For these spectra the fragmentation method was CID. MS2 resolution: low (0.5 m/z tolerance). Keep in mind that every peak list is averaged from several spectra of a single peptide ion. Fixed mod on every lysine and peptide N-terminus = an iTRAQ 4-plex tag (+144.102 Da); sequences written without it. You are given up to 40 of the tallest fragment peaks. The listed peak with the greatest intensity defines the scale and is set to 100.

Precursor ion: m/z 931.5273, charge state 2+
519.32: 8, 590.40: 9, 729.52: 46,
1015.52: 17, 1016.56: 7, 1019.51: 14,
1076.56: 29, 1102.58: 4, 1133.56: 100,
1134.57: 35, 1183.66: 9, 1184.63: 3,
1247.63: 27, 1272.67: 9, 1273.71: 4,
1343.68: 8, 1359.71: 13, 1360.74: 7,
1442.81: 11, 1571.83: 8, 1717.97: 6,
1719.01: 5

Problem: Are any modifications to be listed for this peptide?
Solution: None.

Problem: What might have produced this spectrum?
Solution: GVTTIIGGGDSVAAVEK
Confidence in the match: confident
Also possible: -

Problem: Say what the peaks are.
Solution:
519.32 y3
590.40 y4
729.52 b6
1015.52 b10
1016.56 b10 isotope
1019.51 y9
1076.56 y10
1102.58 b11
1133.56 y11
1134.57 y11 isotope
1183.66 b12-H2O
1272.67 b13
1273.71 b13 isotope
1343.68 b14
1359.71 y13
1360.74 y13 isotope
1442.81 b15
1571.83 b16

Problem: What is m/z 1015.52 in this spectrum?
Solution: What appears at m/z 1015.52 is b10, namely the first 10 residues (GVTTIIGGGD), charge 1+.

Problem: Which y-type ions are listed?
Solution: y3, y4, y9, y10, y11 and y13.